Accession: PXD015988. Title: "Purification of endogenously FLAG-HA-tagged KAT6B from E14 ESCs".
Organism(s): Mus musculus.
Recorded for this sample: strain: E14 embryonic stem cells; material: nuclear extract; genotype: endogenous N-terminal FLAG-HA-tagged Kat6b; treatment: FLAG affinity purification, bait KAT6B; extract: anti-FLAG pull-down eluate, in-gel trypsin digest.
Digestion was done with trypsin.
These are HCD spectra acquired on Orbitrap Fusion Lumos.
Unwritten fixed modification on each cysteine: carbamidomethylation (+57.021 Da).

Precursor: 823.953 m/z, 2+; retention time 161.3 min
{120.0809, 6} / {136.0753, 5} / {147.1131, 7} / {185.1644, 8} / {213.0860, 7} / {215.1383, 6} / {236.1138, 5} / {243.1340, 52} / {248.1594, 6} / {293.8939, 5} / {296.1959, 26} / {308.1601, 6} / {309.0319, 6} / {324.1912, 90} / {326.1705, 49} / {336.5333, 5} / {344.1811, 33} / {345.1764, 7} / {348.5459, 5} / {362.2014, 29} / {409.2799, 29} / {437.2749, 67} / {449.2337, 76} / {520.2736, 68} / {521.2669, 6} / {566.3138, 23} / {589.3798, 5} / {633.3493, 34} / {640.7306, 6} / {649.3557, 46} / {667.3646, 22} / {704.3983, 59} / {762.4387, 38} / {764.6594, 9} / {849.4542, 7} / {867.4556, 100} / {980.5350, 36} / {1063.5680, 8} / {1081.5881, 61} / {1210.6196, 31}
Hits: {"(-17.03)-QLVLETLYALASNTK": "near certain, 99%"}
Calculated monoisotopic mass: 1645.8927 Da | Intensity explained: 88% | Bonds covered: 12 of 14 | From protein: DnaJ heat shock protein family (Hsp40) member C13 (Dnajc13, D4AFX7) | Location: 1836-1850 | Organism: Mus musculus | Order not fixed by the main ion series: Q1-V3
Fragment annotation: y1+ at 147.1131, y2+ at 248.1594, y3+ at 362.2014, y4+ at 449.2337, y5+ at 520.2736, y6+ at 633.3493, y7+ at 704.3983, y8+ at 867.4556, y9+ at 980.5350, y10+ at 1081.5881, y11+ at 1210.6196, b3+ at 324.1912, b4+ at 437.2749, b5+ at 566.3138, b6+ at 667.3646, y3-NH3+ at 345.1764, y7-NH3++ at 344.1811, y8-H2O+ at 849.4542, y10-H2O+ at 1063.5680, b6-H2O+ at 649.3557, b7-H2O+ at 762.4387, a3+ at 296.1959, a4+ at 409.2799, internal-TL at 215.1383, internal-LE at 243.1340, immonium Y at 136.0753